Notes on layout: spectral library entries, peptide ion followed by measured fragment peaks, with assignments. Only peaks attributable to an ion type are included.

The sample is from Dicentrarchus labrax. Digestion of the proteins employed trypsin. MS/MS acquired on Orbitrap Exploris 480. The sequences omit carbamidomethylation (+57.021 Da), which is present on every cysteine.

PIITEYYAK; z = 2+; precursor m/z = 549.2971
129.102 19 y(1)-H2O
130.086 7 y(1)-NH3
136.076 43 imm Y
147.113 13 y(1)
183.149 100 a(2)
197.128 2 int IT-H2O
199.180 4 int II-CO
200.139 3 y(2)-H2O
201.123 2 y(2)-NH3
207.113 3 int YA-CO
211.144 40 b(2)
215.139 3 int IT
218.150 12 y(2)
227.176 2 int II
231.098 4 int TE
235.107 2 int YA
293.113 2 int EY
299.139 5 int YY-CO
324.228 4 b(3)
326.171 4 int ITE-H2O
327.133 3 int YY
344.182 4 int ITE
381.212 13 y(3)
394.161 8 int TEY
398.170 2 int YYA
425.276 1 b(4)
456.175 2 int EYY
507.244 6 int ITEY
544.276 12 y(4)
554.317 3 b(5)
557.223 4 int TEYY
655.304 1 y(5)-H2O
673.318 7 y(5)
717.382 2 b(6)
756.359 1 y(6)-H2O
774.367 27 y(6)
869.432 2 y(7)-H2O
887.450 52 y(7)
1000.535 16 y(8)
Assignment confidence: 99%